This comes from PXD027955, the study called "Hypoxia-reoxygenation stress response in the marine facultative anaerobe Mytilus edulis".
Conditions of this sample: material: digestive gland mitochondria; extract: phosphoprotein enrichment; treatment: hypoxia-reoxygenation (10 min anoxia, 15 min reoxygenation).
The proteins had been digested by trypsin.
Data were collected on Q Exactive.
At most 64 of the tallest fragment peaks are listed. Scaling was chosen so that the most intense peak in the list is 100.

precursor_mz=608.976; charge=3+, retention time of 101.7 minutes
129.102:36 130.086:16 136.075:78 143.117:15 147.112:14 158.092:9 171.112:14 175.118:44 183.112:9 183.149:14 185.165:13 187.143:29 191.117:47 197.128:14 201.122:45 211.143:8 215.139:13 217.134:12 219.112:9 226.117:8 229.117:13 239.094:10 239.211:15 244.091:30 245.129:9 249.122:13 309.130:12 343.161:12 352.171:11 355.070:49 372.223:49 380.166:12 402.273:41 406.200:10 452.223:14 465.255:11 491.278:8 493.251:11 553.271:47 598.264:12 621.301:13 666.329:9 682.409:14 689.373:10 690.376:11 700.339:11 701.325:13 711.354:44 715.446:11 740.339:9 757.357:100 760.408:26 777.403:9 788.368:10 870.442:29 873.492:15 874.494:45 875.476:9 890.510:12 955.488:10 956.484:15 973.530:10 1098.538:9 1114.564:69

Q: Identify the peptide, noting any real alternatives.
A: AFAGNHLPFIGFTYNR
Posterior probability: 99%

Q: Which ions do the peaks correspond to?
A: imm Y = 136.08 | y1-NH3 = 158.09 | y1 = 175.12 | a2 = 191.12 | b2 = 219.11 | internal GNH = 309.13 | internal AGNH = 380.17 | y3 = 452.22 | y4 = 553.27 | y5 = 700.34 | b7 = 711.35 | y6-NH3 = 740.34 | y6 = 757.36 | y7 = 870.44 | y9 = 1114.56